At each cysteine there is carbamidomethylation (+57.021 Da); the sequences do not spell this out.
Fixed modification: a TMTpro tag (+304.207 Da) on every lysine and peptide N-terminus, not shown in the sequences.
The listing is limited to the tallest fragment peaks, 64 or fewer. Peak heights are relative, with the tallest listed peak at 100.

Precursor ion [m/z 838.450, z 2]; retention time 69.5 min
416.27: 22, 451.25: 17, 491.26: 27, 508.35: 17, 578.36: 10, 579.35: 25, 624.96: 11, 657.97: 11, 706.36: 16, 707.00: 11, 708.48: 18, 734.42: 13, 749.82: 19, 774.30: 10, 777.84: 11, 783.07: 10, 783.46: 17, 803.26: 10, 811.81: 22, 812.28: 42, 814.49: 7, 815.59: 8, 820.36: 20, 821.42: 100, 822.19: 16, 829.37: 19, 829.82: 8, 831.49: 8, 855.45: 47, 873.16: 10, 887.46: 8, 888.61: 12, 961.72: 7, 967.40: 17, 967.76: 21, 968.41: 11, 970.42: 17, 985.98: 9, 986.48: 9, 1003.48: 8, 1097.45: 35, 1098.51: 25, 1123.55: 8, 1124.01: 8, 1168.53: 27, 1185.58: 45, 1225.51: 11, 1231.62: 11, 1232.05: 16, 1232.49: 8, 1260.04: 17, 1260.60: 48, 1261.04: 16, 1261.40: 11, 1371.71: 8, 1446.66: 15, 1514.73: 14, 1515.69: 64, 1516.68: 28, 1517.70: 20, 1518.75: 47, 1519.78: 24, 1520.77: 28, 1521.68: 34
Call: WSGADFEAGK - confident
Elemental formula: C64[13C]14H116N14[15N]4O22
Bond coverage: 8 of 9
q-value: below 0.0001
Source protein: Cell envelope-associated transcriptional attenuator LytR-CpsA-Psr (KY5_3213, A0A291Q945)
Location: 316-325
Organism: Streptomyces formicae
Stretches of unproven order: G3-A4
Interpreted peaks: 821.42 is b5 | 855.45 is y5 | 1185.58 is y9 | 1097.45 is b7 | 491.26 is b1 | 1168.53 is b8 | 579.35 is y3 | 1098.51 is y8 | 829.37 is precursor-H2O++ | 708.48 is y4 | 970.42 is y6 | 451.25 is y1 | 508.35 is y2 | 706.36 is b4 | 1225.51 is b9 | 578.36 is b2

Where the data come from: Species sampled: Streptomyces formicae. Digestion of the proteins employed trypsin. The spectra come from Orbitrap Eclipse, and fragmentation was by CID. Fragment masses are of low resolution, good to about 0.5 m/z.